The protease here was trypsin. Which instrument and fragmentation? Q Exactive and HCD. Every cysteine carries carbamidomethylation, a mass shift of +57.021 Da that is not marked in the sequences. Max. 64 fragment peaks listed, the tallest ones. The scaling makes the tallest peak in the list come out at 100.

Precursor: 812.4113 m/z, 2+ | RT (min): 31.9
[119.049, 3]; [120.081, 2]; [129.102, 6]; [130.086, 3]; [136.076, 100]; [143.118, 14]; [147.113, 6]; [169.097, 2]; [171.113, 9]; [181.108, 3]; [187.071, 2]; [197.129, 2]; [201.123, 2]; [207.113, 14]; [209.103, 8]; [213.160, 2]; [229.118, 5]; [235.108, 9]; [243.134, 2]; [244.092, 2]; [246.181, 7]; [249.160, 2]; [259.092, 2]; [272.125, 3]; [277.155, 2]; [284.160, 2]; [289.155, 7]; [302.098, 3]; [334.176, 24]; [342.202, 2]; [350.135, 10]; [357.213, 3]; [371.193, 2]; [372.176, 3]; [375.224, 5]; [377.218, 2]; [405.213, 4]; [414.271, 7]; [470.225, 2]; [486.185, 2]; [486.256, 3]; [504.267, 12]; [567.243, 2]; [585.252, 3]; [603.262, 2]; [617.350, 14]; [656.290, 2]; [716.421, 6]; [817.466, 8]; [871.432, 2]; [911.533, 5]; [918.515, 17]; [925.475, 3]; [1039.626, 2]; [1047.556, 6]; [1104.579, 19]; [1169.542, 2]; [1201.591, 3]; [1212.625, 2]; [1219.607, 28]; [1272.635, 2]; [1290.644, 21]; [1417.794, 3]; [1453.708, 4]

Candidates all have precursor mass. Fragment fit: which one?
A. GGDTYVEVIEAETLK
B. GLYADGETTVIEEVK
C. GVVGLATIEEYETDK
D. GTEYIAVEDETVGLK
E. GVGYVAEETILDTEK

(B)

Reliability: high, 99%
Peak annotations: 129.10: y1-18, 130.09: y1-17, 136.08: imm Y, 143.12: a2, 147.11: y1, 171.11: b2, 187.07: int. AD, 201.12: int. TV, 207.11: int. YA-28, 213.16: int. VI, 229.12: int. EV, 235.11: int. YA, 243.13: int. IE, 244.09: int. ADG, 246.18: y2, 249.16: int. LY-28, 259.09: int. EE, 277.16: int. LY, 302.10: int. DGE, 334.18: b3, 342.20: int. VIE, 350.14: int. YAD, 357.21: y3-18, 372.18: int. IEE, 375.22: y3, 377.22: a4, 405.21: b4, 486.26: y4-18, 504.27: y4, 617.35: y5, 716.42: y6, 817.47: y7, 918.52: y8, 1047.56: y9, 1104.58: y10, 1201.59: y11-18, 1219.61: y11, 1272.64: y12-18, 1290.64: y12, 1453.71: y13